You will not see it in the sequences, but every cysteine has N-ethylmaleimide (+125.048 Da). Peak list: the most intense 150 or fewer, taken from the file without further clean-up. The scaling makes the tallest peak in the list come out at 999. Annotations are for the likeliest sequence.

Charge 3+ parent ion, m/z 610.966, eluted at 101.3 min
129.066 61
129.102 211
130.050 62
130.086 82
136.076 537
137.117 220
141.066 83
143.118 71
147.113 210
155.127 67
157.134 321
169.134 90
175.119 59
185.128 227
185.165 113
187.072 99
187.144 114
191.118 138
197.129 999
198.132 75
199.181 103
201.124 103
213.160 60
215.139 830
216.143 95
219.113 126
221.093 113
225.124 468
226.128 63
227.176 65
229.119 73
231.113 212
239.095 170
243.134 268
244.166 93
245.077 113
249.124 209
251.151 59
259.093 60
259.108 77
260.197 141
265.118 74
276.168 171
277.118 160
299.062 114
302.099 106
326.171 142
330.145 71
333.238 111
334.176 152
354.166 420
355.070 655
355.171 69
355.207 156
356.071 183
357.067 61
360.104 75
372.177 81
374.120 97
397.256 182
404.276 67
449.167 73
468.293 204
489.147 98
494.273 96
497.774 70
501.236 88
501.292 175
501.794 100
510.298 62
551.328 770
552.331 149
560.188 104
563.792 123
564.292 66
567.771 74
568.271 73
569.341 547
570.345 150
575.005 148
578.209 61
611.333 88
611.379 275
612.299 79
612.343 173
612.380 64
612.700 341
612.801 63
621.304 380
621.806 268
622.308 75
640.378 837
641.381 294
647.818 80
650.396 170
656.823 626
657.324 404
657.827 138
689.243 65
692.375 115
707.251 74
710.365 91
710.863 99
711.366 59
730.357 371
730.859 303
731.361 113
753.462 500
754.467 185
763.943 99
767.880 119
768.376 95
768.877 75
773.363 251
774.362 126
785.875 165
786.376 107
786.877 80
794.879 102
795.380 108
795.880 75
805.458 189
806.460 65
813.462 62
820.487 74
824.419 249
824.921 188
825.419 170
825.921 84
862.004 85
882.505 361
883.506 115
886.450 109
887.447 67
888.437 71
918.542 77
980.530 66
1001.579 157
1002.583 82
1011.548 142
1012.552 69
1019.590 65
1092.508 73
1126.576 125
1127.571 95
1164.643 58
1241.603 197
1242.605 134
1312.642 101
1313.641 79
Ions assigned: [(640.378, "y6"), (215.139, "a2"), (551.328, "y5-18"), (656.823, "y12^2"), (569.341, "y5"), (753.462, "y7"), (225.124, "b2-18"), (354.166, "b3-18"), (657.324, "y12^2 M+1"), (621.304, "y11^2"), (730.357, "y13^2"), (882.505, "y8"), (157.134, "int LA-28"), (730.859, "y13^2 M+1"), (641.381, "y6 M+1"), (243.134, "b2"), (621.806, "y11^2 M+1"), (185.128, "int LA"), (129.102, "y1-18"), (147.113, "y1"), (249.124, "int EF-28"), (468.293, "y4"), (1241.603, "y11"), (754.467, "y7 M+1"), (397.256, "y3"), (276.168, "y5-18^2"), (785.875, "y14-18^2"), (277.118, "int EF"), (570.345, "y5 M+1"), (552.331, "y5-18 M+1"), (1011.548, "y9"), (260.197, "y2"), (657.827, "y12^2 M+2"), (191.118, "int FA-28"), (1242.605, "y11 M+1"), (219.113, "int FA"), (1126.576, "y10"), (563.792, "y10^2"), (883.506, "y8 M+1"), (245.077, "int DE"), (731.361, "y13^2 M+2"), (795.380, "y14^2 M+1"), (786.376, "y14-18^2 M+1"), (302.099, "int ADD"), (794.879, "y14^2"), (1312.642, "y12"), (187.072, "int AD"), (489.147, "int DDEE"), (374.120, "int DEE"), (1127.571, "y10 M+1"), (216.143, "a2 M+1"), (501.236, "b4-18"), (130.086, "y1-17"), (372.177, "b3"), (647.818, "y12-18^2"), (786.877, "y14-18^2 M+2"), (1313.641, "y12 M+1"), (259.108, "int EF-18"), (622.308, "y11^2 M+2"), (360.104, "int DDE"), (795.880, "y14^2 M+2"), (449.167, "int FADD"), (355.171, "b3-18 M+1"), (1012.552, "y9 M+1"), (564.292, "y10^2 M+1"), (226.128, "b2-18 M+1"), (259.093, "int EE"), (251.151, "int HL")]
Putative peptide: ELEFADDEELATAHLK
Chance of being right: 0.99
Explained intensity: 57%
Protein: LD31822p (Nepl3, Q9VMU6)
Species: Drosophila melanogaster
Neutral mass: 1829.876 Da

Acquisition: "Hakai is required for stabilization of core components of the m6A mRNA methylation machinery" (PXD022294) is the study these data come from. Species sampled: Drosophila melanogaster. Sample details: strain: S2R+; material: cells; silac mix: Hakai knockdown (heavy) vs lacZ control knockdown (light), forward. Digestion protease: trypsin. Mass spectrometer Q Exactive Plus, fragmentation HCD.